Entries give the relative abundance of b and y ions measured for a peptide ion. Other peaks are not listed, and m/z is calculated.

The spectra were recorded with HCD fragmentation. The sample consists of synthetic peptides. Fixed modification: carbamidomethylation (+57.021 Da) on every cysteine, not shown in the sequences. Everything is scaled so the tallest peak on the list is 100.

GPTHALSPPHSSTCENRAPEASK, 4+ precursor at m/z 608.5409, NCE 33
147.113(46) <y1>
155.081(21) <b2>
234.145(19) <y2>
305.182(24) <y3>
381.201(32) <b8^2>
393.188(13) <b4>
429.727(26) <b9^2>
436.733(14) <y8^2>
464.225(33) <b5>
498.257(20) <b10^2>
525.239(17) <y14^3>
531.277(14) <y5>
557.590(19) <y15^3>
577.309(17) <b6>
589.941(100) <y16^3>
618.951(27) <y17^3>
664.341(39) <b7>
675.309(32) <y12^2>
680.325(44) <y19^3>
709.661(24) <b20^3>
718.825(81) <y13^2>
726.012(38) <y20^3>
733.340(34) <b21^3>
759.694(20) <y21^3>
787.355(63) <y14^2>
835.881(34) <y15^2>
884.408(34) <y16^2>
927.924(21) <y17^2>

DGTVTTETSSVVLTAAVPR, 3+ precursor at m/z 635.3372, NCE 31
173.056(9) <b2>
175.119(25) <y1>
272.172(47) <y2>
274.103(89) <b3>
307.685(3) <y6^2>
371.240(26) <y3>
373.172(10) <b4>
442.277(73) <y4>
474.219(12) <b5>
513.314(66) <y5>
614.362(100) <y6>
727.446(70) <y7>
826.515(48) <y8>
892.389(4) <b9>
925.583(9) <y9>
979.421(4) <b10>
1012.615(10) <y10>
1078.490(5) <b11>
1099.647(9) <y11>
1177.558(3) <b12>
1200.695(4) <y12>

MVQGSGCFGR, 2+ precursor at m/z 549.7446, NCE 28
175.119(3) <y1>
231.116(39) <b2>
232.140(14) <y2>
298.634(1) <y5^2>
342.150(6) <y6^2>
359.175(18) <b3>
370.661(1) <y7^2>
379.209(17) <y3>
416.196(2) <b4>
434.690(37) <y8^2>
484.224(11) <y9^2>
503.228(1) <b5>
539.240(8) <y4>
596.261(19) <y5>
683.293(19) <y6>
740.314(100) <y7>
868.373(85) <y8>
967.441(8) <y9>

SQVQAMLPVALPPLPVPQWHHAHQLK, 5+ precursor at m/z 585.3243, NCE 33
147.113(3) <y1>
216.098(14) <b2>
260.197(4) <y2>
315.166(5) <b3>
388.255(4) <y3>
427.892(6) <y10^3>
435.738(1) <y7^2>
443.225(4) <b4>
493.265(3) <y12^3>
514.262(25) <b5>
525.314(6) <y4>
528.778(3) <y8^2>
592.807(2) <y9^2>
595.662(27) <y15^3>
641.334(100) <y10^2>
645.302(20) <b6>
690.868(5) <y11^2>
733.410(8) <y6>
739.394(45) <y12^2>
758.387(13) <b7>
795.936(3) <y13^2>
827.463(2) <y22^3>
844.463(7) <y14^2>
855.439(1) <b8>
870.469(5) <y7>
892.989(33) <y15^2>
949.531(1) <y16^2>
954.508(3) <b9>
1025.545(7) <b10>
1056.549(4) <y8>
1138.629(2) <b11>
1281.660(8) <y10>
1380.728(1) <y11>
1477.781(2) <y12>